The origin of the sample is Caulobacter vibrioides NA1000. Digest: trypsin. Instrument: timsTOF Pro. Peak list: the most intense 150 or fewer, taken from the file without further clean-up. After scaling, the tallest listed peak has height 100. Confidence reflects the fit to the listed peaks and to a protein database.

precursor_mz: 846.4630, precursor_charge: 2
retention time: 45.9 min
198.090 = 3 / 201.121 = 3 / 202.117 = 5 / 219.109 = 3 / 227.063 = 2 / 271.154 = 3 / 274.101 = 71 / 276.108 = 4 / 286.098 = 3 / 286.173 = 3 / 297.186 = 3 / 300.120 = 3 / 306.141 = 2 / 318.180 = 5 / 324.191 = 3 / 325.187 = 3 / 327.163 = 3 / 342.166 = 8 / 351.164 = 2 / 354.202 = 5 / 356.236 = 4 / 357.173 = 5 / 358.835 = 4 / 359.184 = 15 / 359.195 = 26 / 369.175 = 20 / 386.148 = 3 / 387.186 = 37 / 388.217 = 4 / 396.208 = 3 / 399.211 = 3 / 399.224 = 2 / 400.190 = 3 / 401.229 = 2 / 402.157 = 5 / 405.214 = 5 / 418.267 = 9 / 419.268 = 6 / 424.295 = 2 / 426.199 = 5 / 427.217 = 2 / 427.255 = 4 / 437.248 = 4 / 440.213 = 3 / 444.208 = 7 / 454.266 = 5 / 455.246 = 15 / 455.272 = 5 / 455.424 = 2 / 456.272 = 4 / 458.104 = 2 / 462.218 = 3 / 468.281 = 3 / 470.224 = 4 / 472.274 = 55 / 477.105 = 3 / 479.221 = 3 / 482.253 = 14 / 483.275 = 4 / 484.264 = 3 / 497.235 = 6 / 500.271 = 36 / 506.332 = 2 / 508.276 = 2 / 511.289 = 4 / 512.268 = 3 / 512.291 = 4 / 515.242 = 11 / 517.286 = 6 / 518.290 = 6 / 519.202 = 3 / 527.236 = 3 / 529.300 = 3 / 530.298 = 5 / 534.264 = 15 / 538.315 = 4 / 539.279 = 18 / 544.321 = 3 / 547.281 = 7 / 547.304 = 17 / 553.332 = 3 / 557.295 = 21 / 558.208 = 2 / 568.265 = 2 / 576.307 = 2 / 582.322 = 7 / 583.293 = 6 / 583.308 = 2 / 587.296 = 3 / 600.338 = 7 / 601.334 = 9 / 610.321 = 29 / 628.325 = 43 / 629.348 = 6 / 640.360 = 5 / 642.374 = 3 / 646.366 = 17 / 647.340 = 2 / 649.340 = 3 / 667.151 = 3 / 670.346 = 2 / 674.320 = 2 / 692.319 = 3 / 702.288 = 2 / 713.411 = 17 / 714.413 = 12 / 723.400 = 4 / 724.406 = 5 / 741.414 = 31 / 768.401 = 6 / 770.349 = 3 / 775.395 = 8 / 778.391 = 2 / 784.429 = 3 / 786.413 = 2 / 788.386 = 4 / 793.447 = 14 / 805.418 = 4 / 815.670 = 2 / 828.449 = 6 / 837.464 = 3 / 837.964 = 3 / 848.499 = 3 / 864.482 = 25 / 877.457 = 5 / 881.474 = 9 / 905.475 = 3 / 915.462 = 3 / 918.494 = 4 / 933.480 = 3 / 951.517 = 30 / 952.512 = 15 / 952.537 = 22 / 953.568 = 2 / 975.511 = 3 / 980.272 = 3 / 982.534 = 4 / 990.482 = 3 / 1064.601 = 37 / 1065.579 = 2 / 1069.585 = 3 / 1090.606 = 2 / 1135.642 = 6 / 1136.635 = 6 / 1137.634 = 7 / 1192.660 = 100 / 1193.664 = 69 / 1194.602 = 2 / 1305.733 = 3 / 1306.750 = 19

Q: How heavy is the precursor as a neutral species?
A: Applying (m/z − 1.00728) × 2 yields 1690.911 Da.

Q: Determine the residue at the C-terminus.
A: It is lysine (K).

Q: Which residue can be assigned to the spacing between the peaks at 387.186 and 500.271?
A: Observed difference: 113.085. Matching residue: leucine or isoleucine (L/I). Residue mass: 113.084.

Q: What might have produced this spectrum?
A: TGDLLGAISAFVELSAK - 99%

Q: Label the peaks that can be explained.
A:
418.267: y4
547.304: y5
646.366: y6
793.447: y7
864.482: y8
951.517: y9
1064.601: y10
1135.642: y11
1192.660: y12
1305.733: y13
274.101: b3
387.186: b4
500.271: b5
557.295: b6
628.325: b7
741.414: b8
828.449: b9
201.121: y2-NH3
529.300: y5-H2O
629.348: y6-NH3
369.175: b4-H2O
482.253: b5-H2O
539.279: b6-H2O
610.321: b7-H2O
723.400: b8-H2O
881.474: b10-H2O
359.195: a4
472.274: a5
600.338: a7
837.464: precursor-H2O++
318.180: internal AFV
399.224: internal GDLL
405.214: internal SAFV
837.964: precursor-H2O++ 13C
952.512: y9 13C
1193.664: y12 13C

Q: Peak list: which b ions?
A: b3, b4, b5, b6, b7, b8 and b9.

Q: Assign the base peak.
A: m/z 1192.660 represents y12, namely the last 12 residues (GAISAFVELSAK), charge 1+.

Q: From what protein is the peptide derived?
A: ATP synthase subunit delta (atpH, B8H5I3), residues 92 to 108.

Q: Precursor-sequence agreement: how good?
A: -1.6 ppm, based on a calculated m/z of 846.4644.